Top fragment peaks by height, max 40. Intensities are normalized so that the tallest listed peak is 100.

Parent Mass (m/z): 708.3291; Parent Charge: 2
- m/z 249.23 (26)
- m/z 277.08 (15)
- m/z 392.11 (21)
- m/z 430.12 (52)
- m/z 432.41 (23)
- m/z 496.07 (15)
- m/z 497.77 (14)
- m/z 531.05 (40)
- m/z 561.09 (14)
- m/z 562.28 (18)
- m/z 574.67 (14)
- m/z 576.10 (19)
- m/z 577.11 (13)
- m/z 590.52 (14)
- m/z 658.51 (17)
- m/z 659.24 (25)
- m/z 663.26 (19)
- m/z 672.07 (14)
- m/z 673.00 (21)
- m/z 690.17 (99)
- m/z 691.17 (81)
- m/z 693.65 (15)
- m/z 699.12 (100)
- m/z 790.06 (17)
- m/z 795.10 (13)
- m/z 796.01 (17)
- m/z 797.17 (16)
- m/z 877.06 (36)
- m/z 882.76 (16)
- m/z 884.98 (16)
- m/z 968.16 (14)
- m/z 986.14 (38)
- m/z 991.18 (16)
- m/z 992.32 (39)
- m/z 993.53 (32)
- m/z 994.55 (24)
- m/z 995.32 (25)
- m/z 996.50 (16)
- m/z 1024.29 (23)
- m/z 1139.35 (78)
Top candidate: YIDFSMQTPEGK
Conf.: 99%
Precursor mass error: -0.2 ppm | Intensity explained: 41% | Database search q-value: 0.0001 | Neutral mass: 1414.644 Da | Order taken from the database: Y1-I2, P9-K12
Peak annotations: 277.08 (b2); 392.11 (b3); 430.12 (y4); 531.05 (y5); 659.24 (y6); 699.12 (prec-H2O^2+); 790.06 (y7); 877.06 (y8); 968.16 (b8-H2O); 986.14 (b8); 1024.29 (y9); 1139.35 (y10)

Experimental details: Enzyme: trypsin. Instrument used: Orbitrap Fusion Lumos. Fragmentation used: CID. Fragment masses are of low resolution, good to about 0.5 m/z.